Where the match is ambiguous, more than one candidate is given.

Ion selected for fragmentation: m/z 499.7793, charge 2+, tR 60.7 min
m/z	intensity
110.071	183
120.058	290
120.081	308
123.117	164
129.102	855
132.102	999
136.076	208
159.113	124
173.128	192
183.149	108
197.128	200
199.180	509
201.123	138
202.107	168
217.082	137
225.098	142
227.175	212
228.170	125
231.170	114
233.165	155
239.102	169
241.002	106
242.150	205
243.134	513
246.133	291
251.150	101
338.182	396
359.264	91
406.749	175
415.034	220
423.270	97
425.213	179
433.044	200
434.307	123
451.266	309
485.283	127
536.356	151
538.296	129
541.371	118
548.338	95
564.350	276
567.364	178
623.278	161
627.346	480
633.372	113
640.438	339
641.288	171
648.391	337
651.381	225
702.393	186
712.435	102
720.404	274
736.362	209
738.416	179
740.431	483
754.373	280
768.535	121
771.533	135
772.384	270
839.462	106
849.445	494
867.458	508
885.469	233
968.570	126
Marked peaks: y1+ +L 132.10; y7+ 772.38; y8+ +L 885.47; b2+ +IL 227.18; b4+ +SH 451.27; b5+ +L 564.35; b6+ +S 651.38; b7+ +S 738.42; b8+ +E 867.46; y2-H2O+ 243.13; y7-H2O+ 754.37; b6-H2O+ 633.37; b7-H2O+ 720.40; b8-H2O+ 849.45; a2+ 199.18; a4+ 423.27; a5+ 536.36; a8+ 839.46; internal LSH 338.18; internal SHLS 425.21; imm H 110.07
Top candidate: ILSHLSSEL
Confidence: very strong
Close rivals: none close
Theoretical neutral mass: 997.5444 Da; Mass error: -0.4 ppm; Matched intensity: 43%; Backbone bonds with an ion: 7 of 8; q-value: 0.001; Protein match: Serine/arginine repetitive matrix protein 2 (SRRM2, Q9UQ35); Protein positions: 1252-1260; Organism: Homo sapiens

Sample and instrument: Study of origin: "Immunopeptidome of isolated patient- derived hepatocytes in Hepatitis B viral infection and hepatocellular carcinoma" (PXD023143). Origin (species): Homo sapiens. Sample details: extract: HLA-I bound peptides (immunoprecipitation). The peptides were analyzed without enzymatic digestion. Acquisition: HCD on Orbitrap Fusion Lumos.